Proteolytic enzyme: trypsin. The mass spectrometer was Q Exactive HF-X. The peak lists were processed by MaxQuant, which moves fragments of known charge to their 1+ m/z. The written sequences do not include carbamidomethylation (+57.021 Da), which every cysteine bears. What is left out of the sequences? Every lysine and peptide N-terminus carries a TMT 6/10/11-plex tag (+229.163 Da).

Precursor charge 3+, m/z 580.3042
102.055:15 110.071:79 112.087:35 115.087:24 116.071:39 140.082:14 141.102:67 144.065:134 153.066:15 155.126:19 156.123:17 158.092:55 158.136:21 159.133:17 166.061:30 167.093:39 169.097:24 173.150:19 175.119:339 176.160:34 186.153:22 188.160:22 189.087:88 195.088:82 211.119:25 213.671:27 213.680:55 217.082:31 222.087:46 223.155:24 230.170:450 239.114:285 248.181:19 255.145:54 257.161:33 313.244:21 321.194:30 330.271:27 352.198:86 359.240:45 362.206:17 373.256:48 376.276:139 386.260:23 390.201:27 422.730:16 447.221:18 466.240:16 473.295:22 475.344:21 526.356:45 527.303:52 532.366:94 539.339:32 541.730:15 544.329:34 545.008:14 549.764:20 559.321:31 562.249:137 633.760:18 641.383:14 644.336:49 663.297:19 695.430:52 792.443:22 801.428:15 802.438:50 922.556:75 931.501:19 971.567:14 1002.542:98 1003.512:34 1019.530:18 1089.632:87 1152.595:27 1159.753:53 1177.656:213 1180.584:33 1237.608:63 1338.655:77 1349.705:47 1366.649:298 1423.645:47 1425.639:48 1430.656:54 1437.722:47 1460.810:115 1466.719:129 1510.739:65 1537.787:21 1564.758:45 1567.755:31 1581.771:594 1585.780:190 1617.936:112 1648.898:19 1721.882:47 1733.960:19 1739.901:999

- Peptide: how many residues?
  The peptide is 11 residues long.

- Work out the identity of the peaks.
  230.170 -> tag ion, 175.119 -> y1, 1366.649 -> b8, 1177.656 -> y8, 562.249 -> b3, 1338.655 -> a8, 1237.608 -> b7, 158.092 -> y1-NH3, 373.256 -> y3, 1349.705 -> y10, 112.087 -> imm(R-NH3), 1180.584 -> b6, 257.161 -> y2-NH3, 559.321 -> y5, 1152.595 -> a6, 390.201 -> b1, 663.297 -> b4, 447.221 -> b2, 362.206 -> a1, 102.055 -> imm(E)

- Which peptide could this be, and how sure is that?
  - CGDTCKGEVVR - near certain, 99%

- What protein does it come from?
  Actin-binding LIM protein 3 (ABLIM3, O94929), residues 26 to 36.

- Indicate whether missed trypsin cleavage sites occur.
  The chain stayed uncut after K6, which makes 1.

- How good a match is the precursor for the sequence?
  Calculation gives m/z 580.3042, hence an error of 0.0 ppm.